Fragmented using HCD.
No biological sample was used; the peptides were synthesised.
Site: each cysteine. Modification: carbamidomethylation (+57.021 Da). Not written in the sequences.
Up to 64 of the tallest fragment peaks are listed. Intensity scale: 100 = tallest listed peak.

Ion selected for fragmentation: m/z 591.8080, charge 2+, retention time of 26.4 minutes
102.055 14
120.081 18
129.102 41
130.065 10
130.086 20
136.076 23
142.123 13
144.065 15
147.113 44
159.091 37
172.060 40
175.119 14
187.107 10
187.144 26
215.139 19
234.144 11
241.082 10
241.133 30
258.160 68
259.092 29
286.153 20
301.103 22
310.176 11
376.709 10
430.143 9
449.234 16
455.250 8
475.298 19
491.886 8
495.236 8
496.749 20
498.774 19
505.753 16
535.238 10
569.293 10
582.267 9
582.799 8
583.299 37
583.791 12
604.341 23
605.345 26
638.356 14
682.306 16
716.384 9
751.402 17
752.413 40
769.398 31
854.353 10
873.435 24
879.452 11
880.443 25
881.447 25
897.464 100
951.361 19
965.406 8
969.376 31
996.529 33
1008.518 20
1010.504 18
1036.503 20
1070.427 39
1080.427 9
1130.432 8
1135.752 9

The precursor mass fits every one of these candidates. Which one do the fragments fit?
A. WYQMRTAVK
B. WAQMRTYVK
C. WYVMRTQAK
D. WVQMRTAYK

D, sequence WVQMRTAYK. Matched ions (b and y): 4 for A, 4 for B, 4 for C and 11 for D.

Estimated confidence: very high, 99%
Fragment matches:
* 897.464 = y7
* 258.160 = a2
* 147.113 = y1
* 129.102 = y1-H2O
* 159.091 = imm W
* 583.299 = parent-NH3(2+)
* 996.529 = y8
* 769.398 = y6
* 881.447 = y7-NH3+i
* 880.443 = y7-NH3
* 873.435 = b7
* 136.076 = imm Y
* 130.086 = y1-NH3
* 286.153 = b2
* 1036.503 = b8
* 498.774 = y8(2+)
* 751.402 = y6-H2O
* 449.234 = y7(2+)
* 638.356 = y5
* 310.176 = y2
* 879.452 = y7-H2O
* 582.799 = parent-H2O(2+)